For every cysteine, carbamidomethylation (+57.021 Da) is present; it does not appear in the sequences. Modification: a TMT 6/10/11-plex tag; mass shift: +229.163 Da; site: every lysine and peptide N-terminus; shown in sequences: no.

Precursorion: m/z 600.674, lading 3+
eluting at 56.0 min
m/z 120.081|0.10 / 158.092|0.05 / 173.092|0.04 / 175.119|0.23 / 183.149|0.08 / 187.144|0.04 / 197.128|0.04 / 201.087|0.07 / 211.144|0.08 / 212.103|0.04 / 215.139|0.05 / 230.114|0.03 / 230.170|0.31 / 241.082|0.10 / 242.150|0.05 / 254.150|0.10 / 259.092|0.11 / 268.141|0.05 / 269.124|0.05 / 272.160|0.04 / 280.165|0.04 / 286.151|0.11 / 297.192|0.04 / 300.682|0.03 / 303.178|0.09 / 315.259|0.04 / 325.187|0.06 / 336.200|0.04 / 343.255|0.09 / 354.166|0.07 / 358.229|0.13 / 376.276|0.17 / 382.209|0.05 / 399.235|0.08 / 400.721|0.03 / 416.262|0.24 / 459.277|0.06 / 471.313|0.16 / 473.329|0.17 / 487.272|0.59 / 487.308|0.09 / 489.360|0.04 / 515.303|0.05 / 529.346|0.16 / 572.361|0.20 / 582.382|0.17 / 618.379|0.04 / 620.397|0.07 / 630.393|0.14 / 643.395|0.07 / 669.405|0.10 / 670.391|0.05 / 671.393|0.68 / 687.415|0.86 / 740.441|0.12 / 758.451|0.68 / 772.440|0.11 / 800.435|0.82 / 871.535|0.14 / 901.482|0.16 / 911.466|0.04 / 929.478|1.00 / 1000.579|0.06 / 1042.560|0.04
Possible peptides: {"QELAEELAGTILQR": "firm, 99%"}
Modifications: only the fixed ones; Calculated mass: 1798.9992 Da; Intensity explained: 82%; Organism: Rattus norvegicus; Measured neutral mass: 1799.000 Da; Order not shown by the fragments: L3-A4
Fragment assignments: 158.09 -> y1-NH3; 173.09 -> int(AE-CO); 175.12 -> y1; 187.14 -> int(TI-CO); 197.13 -> int(TI-H2O); 201.09 -> int(AE); 212.10 -> int(AGT-H2O); 215.14 -> int(TI); 230.11 -> int(AGT); 230.17 -> tag ion; 241.08 -> int(EE-H2O); 242.15 -> int(LQ); 254.15 -> int(GTI-H2O); 259.09 -> int(EE); 272.16 -> int(GTI); 286.15 -> y2-NH3; 303.18 -> y2; 358.23 -> b1; 399.24 -> y3-NH3; 416.26 -> y3; 459.28 -> a2; 487.27 -> b2; 529.35 -> y4; 572.36 -> a3; 630.39 -> y5; 643.40 -> a4; 669.41 -> y6-H2O; 670.39 -> y6-NH3; 671.39 -> b4; 687.42 -> y6; 740.44 -> y7-H2O; 758.45 -> y7; 772.44 -> a5; 800.44 -> b5; 871.54 -> y8; 901.48 -> a6; 911.47 -> b6-H2O; 929.48 -> b6; 1000.58 -> y9; 1042.56 -> b7

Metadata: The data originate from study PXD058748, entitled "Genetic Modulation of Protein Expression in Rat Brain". In terms of species, the sample is from Rattus norvegicus. Sample conditions: material: whole brain. Cleavage enzyme: trypsin. The fragmentation method was HCD, and the measurements were made on Orbitrap Fusion.